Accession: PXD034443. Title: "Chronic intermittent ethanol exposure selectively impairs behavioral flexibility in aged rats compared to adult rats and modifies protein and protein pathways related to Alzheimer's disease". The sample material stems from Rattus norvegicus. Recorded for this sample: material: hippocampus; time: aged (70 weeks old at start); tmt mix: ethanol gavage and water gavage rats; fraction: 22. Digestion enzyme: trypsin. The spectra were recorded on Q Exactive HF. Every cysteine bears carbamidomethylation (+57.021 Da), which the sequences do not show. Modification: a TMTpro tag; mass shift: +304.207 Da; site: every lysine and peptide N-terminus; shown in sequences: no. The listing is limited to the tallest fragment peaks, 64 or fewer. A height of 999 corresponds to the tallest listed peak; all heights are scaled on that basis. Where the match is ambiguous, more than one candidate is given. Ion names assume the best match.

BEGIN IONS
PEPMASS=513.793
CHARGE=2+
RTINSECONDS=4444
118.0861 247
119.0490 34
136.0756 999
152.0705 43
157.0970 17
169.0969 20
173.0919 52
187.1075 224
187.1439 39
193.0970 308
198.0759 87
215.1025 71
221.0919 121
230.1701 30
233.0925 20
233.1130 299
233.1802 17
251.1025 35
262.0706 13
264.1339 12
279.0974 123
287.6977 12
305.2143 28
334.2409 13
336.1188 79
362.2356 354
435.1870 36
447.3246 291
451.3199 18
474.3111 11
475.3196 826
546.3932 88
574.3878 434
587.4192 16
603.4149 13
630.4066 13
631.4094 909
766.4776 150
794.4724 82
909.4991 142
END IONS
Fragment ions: 118.0861 -> y_1; 233.1130 -> y_2; 362.2356 -> b_1; 475.3196 -> b_2; 574.3878 -> b_3; 631.4094 -> b_4; 794.4724 -> b_5; 909.4991 -> b_6; 215.1025 -> y_2-H2O; 435.1870 -> y_4-H2O; 334.2409 -> a_1; 447.3246 -> a_2; 546.3932 -> a_3; 603.4149 -> a_4; 766.4776 -> a_5; 157.0970 -> int(VG); 193.0970 -> int(GY-CO); 221.0919 -> int(GY); 251.1025 -> int(YD-CO); 279.0974 -> int(YD); 336.1188 -> int(GYD); 136.0756 -> Y immonium; 305.2143 -> whole tag
Proposed peptides:
  GIVGYDV 0.99
PTMs: only the fixed ones | Molecular formula: C41[13C]7H76N8[15N]2O14 | Backbone bonds with an ion: 6 of 6 | Neutral mass: 1025.571 Da